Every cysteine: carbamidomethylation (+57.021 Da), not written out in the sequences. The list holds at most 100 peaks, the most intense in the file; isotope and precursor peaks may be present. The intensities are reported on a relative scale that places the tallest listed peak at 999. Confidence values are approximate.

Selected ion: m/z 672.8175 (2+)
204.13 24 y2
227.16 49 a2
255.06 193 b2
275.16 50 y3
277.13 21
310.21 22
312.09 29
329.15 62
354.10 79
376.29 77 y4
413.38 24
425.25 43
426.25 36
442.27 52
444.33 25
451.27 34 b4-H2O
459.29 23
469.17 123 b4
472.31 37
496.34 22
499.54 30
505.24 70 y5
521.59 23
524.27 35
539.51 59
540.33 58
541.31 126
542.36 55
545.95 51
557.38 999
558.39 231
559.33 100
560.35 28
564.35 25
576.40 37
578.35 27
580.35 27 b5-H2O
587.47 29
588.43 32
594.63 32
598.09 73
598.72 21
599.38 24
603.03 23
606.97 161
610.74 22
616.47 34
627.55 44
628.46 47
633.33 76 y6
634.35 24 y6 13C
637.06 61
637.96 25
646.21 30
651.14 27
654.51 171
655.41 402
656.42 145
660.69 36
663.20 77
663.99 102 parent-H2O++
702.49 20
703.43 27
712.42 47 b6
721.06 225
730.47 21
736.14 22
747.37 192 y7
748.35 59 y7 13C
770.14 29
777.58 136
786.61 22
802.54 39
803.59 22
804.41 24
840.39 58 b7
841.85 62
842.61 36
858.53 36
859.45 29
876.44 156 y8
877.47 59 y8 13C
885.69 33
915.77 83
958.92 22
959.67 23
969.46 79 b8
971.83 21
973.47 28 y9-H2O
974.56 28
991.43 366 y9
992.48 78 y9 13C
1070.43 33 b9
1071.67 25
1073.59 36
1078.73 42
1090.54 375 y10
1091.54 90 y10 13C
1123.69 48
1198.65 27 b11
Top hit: [Delta:H(2)C(2)]-IDVDENQETAGK
Certainty: 85%
Also possible: none found
Mods: an acetaldehyde adduct on the N-terminus
Theoretical neutral mass: 1343.6205 Da
Share of listed intensity explained: 33%
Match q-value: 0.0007
Protein: Thioredoxin (trxA, P14949)
Location: 55-66
Protein's organism: Bacillus subtilis
Precursor neutral mass: 1343.620 Da
Stretches of unproven order: I1-D2

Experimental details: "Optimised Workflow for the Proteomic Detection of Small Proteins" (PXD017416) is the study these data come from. The sample was sourced from Bacillus subtilis subsp. subtilis str. 168. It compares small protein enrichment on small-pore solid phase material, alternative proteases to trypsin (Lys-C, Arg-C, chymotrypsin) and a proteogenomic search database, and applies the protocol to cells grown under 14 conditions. Recorded for this sample: strain: 168 trp+; material: cells (intracellular proteins); extract: Lys-C digest; method: LTQ Orbitrap Elite, CID. Cleaved with trypsin. Fragmented using CID. Fragment tolerance: 0.5 m/z.